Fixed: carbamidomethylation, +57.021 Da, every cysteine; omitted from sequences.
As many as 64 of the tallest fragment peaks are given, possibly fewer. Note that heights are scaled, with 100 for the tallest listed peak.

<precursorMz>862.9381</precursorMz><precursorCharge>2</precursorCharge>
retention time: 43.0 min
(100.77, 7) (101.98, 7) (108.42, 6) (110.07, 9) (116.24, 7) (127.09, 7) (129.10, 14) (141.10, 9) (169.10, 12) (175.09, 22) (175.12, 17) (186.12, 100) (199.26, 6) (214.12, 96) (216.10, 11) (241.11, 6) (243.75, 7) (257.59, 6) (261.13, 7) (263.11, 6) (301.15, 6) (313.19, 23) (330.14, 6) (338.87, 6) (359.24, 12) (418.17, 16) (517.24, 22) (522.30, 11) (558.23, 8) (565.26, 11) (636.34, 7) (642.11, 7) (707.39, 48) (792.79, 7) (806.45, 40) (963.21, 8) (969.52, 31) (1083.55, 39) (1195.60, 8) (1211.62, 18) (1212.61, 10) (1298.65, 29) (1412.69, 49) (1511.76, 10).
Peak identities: 175.12 -> y1, 359.24 -> y3, 522.30 -> y4, 636.34 -> y5, 707.39 -> y6, 806.45 -> y7, 969.52 -> y8, 1083.55 -> y9, 1211.62 -> y10, 1298.65 -> y11, 1412.69 -> y12, 1511.76 -> y13, 214.12 -> b2, 313.19 -> b3, 186.12 -> a2, 216.10 -> internal SQ, 301.15 -> internal VNS, 330.14 -> internal NSQ
Proposed sequence: NVVNSQNYVANYALR (prob. 0.99)
Modified residues: none
Mass error: -1.5 ppm
Share of listed intensity explained: 70%
Bond coverage: 12 of 14
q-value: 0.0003
From protein: Probable acyl-CoA dehydrogenase FadE4 (fadE4, P96414)
Location: 207-221
Protein's organism: Mycobacterium tuberculosis
Order taken from the database: N1-V2, A13-L14

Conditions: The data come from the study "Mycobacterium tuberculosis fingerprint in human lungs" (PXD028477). Species listed for the study: Homo sapiens and Mycobacterium tuberculosis H37Rv. Conditions of this sample: material: exhaled breath condensate; extract: total protein, trypsin digest. Peptides were produced with trypsin as the protease. The peptides were measured on Q Exactive HF-X.